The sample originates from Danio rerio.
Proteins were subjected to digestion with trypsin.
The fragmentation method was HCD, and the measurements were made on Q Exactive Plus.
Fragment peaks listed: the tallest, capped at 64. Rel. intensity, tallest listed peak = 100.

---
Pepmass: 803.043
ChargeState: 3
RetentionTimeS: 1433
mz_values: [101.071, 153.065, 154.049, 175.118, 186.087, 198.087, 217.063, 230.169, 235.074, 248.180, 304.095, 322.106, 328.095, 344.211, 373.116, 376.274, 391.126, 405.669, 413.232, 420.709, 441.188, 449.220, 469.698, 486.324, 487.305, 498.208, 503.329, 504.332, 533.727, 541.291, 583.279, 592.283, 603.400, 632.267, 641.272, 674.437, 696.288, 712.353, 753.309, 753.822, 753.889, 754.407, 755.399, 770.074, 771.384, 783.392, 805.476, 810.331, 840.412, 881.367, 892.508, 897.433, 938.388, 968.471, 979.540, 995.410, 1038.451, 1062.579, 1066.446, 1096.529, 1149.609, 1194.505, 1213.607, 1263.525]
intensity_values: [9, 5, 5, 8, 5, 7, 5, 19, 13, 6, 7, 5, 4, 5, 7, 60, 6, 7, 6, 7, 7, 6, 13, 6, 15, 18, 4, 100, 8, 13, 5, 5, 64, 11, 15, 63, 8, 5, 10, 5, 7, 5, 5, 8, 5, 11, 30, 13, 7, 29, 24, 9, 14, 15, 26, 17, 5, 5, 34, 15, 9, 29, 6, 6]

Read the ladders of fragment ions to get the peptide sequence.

For precursor m/z 803.043 and charge 3+: neutral mass 2406.107 Da.

y series, C-terminal residue first, counted from water plus a proton (19.018):
y1 376.274: +357.256 = K(+229.16)
y2 504.332: +128.058 = Q
y3 603.400: +99.068 = V
y4 674.437: +71.037 = A
y5 805.476: +131.039 = M
y6 892.508: +87.032 = S
y7 979.540: +87.032 = S
y9 1213.607: +234.067 = a gap (could be M(+15.99) + S, in either order)
Beyond the last y ion, up to the whole peptide (MH+): 1193.51 = unidentified residues

The b ladder begins at 1.007 (a proton) and is read from the N-terminus:
b1 344.211: +343.204 = N with the terminal +229.16
b(n) 696.288: +352.077 = unidentified residues
b(n) 753.309: +57.021 = G
b(n) 810.331: +57.022 = G
b(n) 881.367: +71.036 = A
b(n) 938.388: +57.021 = G
b(n) 995.410: +57.022 = G
b(n) 1066.446: +71.036 = A
b(n) 1194.505: +128.059 = Q

Partial sequence: (tmt)-N<gap 352.077>GGAGGAQ<gap 234.067>SSMAVQK(tmt).

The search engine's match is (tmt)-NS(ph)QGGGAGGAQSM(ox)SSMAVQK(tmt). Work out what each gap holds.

S(ph)QG accounts for the 352.077 gap (calc. 352.078).
SM(ox) accounts for the 234.067 gap (calc. 234.067).
Its calculated mass is 2406.107 Da, and the precursor gives 2406.107.

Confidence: high, 99%
Peak assignments:
ion	m/z
imm Q	101.071
QG internal	186.087
SM(ox)-H2O internal	217.063
cleaved tag	230.169
SM(ox) internal	235.074
SM(ox)S-H2O internal	304.095
SM(ox)S internal	322.106
b1	344.211
y1	376.274
b2-H3PO4	413.232
y2-H2O	486.324
y2-NH3	487.305
y2	504.332
b3-H3PO4	541.291
y3	603.400
y4	674.437
b4	696.288
b6-H3PO4	712.353
b5	753.309
b7-H3PO4	783.392
y5	805.476
b6	810.331
b8-H3PO4	840.412
b7	881.367
y6	892.508
b9-H3PO4	897.433
b8	938.388
b10-H3PO4	968.471
y7	979.540
b9	995.410
a10	1038.451
y8-CH4SO	1062.579
b10	1066.446
b11-H3PO4	1096.529
y9-CH4SO	1149.609
b11	1194.505
y9	1213.607
b12-H2O	1263.525